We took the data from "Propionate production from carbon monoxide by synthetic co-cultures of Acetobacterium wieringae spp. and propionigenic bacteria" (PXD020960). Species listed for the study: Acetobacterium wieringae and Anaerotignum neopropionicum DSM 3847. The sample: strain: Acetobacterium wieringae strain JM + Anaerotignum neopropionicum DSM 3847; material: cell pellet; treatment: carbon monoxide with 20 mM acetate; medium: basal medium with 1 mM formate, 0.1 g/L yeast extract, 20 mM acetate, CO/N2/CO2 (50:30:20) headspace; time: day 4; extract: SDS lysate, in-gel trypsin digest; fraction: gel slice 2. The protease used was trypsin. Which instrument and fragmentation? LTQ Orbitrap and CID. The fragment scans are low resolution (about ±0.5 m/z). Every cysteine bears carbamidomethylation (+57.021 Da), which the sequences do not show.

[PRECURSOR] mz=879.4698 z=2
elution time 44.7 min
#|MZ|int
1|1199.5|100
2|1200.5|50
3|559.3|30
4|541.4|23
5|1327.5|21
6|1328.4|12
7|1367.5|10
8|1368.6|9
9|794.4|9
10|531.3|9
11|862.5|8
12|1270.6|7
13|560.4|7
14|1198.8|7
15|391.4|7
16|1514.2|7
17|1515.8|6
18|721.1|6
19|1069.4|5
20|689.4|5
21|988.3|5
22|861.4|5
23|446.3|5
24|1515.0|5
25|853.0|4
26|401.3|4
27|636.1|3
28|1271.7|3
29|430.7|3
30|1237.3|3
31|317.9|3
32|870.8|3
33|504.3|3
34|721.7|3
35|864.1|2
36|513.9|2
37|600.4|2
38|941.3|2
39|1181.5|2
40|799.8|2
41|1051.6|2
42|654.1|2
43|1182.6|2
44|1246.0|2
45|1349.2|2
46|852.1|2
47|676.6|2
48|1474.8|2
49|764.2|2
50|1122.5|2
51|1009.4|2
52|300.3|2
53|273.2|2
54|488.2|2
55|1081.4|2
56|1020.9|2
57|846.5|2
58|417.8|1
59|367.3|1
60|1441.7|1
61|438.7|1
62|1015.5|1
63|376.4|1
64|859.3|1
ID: GLFLGAPSYYGQIFPK - 0.99
Modifications: none
Chemical formula: C87H124N18O21
Monoisotopic mass: 1756.9188 Da
Precursor error: +3.5 ppm
Matched intensity: 72%
Backbone bonds with an ion: 7 of 15
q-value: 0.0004
Protein match: FprA family A-type flavoprotein (fprA, A0A1F2PGH9)
Residues: 304-319
Organism: Acetobacterium wieringae
Precursor neutral mass: 1756.925 Da
Order not shown by the fragments: G1-L2, F3-L4, P7-Y10, G11-Q12, F14-K16
Peak identities: 391.4 y(3)+, 504.3 y(4)+, 531.3 a(6)+, 541.4 b(6)-H2O+, 559.3 b(6)+, 560.4 b(6)+ isotope, 600.4 y(10)++, 689.4 y(6)+, 794.4 y(14)++, 1051.6 b(10)-H2O+, 1069.4 b(10)+, 1181.5 y(10)-H2O+, 1199.5 y(10)+, 1200.5 y(10)+ isotope, 1270.6 y(11)+, 1271.7 y(11)+ isotope, 1327.5 y(12)+, 1328.4 y(12)+ isotope, 1367.5 b(13)+, 1368.6 b(13)+ isotope